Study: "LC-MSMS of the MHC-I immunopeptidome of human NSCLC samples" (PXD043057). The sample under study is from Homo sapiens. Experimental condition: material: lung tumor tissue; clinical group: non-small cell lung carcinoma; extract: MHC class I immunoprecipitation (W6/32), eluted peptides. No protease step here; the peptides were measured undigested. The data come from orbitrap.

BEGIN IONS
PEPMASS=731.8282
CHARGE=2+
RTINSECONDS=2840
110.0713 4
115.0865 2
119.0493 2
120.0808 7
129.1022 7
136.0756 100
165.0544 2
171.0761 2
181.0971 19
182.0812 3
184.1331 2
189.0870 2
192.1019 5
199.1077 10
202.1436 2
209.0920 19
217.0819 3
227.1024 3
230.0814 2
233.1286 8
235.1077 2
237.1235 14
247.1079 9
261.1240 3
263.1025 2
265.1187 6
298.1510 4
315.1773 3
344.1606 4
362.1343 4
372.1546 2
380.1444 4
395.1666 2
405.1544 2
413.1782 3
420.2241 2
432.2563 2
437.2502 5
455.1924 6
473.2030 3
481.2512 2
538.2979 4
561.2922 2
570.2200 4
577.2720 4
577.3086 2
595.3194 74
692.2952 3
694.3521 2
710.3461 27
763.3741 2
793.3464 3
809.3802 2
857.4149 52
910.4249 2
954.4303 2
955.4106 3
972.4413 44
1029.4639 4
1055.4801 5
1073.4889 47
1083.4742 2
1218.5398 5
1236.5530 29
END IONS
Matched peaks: y1+ +Y at 182.0812, y3+ +RV at 437.2502, y4+ +T at 538.2979, y5+ +G at 595.3194, y6+ +D at 710.3461, y7+ +F at 857.4149, y8+ +D at 972.4413, y9+ +T at 1073.4889, y10+ +Y at 1236.5530, b2+ +EP at 227.1024, y3-NH3+ at 420.2241, y5-H2O+ at 577.3086, y8-H2O+ at 954.4303, y8-NH3+ at 955.4106, y9-H2O+ at 1055.4801, y10-H2O+ at 1218.5398, b2-H2O+ at 209.0920, b3-H2O+ at 372.1546, b4-H2O+ at 473.2030, a2+ at 199.1077, internal TD-CO at 189.0870, internal TD at 217.0819, internal PY-CO at 233.1286, internal DF-CO at 235.1077, internal YT-CO at 237.1235, internal YT-H2O at 247.1079, internal PY at 261.1240, internal DF at 263.1025, internal YT at 265.1187, internal GTR at 315.1773, internal YTD-H2O at 362.1343, internal YTD at 380.1444, imm(F) at 120.0808, imm(Y) at 136.0756
Call: EPYTDFDGTRVY
Match probability: 99%
Lower-ranked matches: nothing close
Elemental formula: C66H91N15O23
Calculated monoisotopic mass: 1461.6412 Da
Precursor mass error: +0.4 ppm
Cleavages seen: 9 of 11
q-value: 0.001
Protein match: Serine/threonine-protein kinase pim-2 (PIM2, Q9P1W9)
Species: Homo sapiens
Neutral mass: 1461.642 Da